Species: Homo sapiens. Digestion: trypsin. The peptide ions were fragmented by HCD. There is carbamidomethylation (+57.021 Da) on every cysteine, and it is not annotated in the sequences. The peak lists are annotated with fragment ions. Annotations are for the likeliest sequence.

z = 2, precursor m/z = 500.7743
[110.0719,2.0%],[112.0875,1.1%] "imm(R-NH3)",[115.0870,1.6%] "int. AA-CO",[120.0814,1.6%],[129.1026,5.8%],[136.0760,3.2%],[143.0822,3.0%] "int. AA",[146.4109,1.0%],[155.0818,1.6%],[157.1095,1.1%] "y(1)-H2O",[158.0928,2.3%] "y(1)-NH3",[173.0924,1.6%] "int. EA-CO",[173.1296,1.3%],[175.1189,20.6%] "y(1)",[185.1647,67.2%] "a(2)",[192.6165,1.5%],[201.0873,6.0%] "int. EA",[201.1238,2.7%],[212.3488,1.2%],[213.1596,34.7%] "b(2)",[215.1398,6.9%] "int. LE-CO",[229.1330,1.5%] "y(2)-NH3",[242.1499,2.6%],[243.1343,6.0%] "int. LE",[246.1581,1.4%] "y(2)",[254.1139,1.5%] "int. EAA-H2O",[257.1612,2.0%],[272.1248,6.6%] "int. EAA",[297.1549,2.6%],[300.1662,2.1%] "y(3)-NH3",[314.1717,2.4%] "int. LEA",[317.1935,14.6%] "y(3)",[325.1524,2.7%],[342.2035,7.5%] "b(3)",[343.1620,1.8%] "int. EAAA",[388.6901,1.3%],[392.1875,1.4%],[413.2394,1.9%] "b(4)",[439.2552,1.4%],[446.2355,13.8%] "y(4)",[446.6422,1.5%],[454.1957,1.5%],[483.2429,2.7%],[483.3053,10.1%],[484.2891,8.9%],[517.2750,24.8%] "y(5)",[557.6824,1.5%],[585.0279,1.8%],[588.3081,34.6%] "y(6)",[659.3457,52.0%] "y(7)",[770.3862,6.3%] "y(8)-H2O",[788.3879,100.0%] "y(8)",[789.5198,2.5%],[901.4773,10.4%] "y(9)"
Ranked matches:
  VLEAAAQ(deam)AAR - firm
Modified residues: deamidation on Q7
Error: -0.9 ppm
Taxon: Homo sapiens
Order taken from the database: none